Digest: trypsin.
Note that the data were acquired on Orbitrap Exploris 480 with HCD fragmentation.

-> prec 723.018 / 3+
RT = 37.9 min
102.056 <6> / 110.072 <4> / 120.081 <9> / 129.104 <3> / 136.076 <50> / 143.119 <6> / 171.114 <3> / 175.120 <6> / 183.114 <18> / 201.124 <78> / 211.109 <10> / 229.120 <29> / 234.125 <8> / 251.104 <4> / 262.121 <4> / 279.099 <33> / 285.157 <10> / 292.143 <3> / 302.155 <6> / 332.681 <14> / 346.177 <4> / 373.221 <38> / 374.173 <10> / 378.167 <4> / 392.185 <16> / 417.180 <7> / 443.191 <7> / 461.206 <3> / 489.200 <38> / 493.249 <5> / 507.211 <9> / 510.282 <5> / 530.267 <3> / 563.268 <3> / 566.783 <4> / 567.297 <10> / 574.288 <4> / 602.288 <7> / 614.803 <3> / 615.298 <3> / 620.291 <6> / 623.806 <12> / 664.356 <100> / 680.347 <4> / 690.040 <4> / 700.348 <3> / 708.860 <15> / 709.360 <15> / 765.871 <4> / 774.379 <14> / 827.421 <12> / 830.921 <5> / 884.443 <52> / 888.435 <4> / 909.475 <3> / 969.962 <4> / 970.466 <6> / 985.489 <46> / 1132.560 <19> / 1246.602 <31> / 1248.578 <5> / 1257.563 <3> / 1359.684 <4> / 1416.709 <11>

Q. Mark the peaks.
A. y6 (664.36) | a2 (201.12) | y8 (884.44) | immonium Y (136.08) | y9 (985.49) | y3 (373.22) | b4-H2O (489.20) | internal-YD (279.10) | y11 (1246.60) | b2 (229.12) | y10 (1132.56) | b3 (392.19) | y13^2 isotope (709.36) | y13^2 (708.86) | y14^2 (774.38) | y6^2 (332.68) | y11^2 (623.81) | y7 (827.42) | y13 (1416.71) | internal-GIN (285.16) | b2-H2O (211.11) | b3-H2O (374.17) | b4 (507.21) | immonium F (120.08) | internal-NF-CO (234.13) | b5-H2O (602.29) | internal-DLMG (417.18) | y1 (175.12) | y17^2 isotope (970.47) | internal-GI-CO (143.12) | internal-LMG (302.16) | b5 (620.29) | a1 (102.06) | y4 (510.28) | y15^2 (830.92) | y9^2 (493.25) | y10^2 (566.78) | internal-NF (262.12) | y14-NH3^2 (765.87) | y12 (1359.68) | internal-YD-CO (251.10) | y17^2 (969.96) | y12^2 (680.35) | immonium H (110.07) | internal-VYD (378.17) | y16^2 (888.44) | internal-GI (171.11) | internal-PGH (292.14) | y13-NH3^2 (700.35) | y11-H2O^2 (614.80)

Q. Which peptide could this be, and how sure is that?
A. EVYDLMGINFTGYPGHPTR, near certain

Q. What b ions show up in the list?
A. b2, b3, b4 and b5.

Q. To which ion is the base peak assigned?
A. What appears at m/z 664.356 is y6, namely the last 6 residues (PGHPTR), charge 1+.

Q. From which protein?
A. NADH-quinone oxidoreductase subunit C (SAMN02745219_02981, A0A1M6KVJ9, Desulfofundulus thermosubterraneus), residues 111 to 129.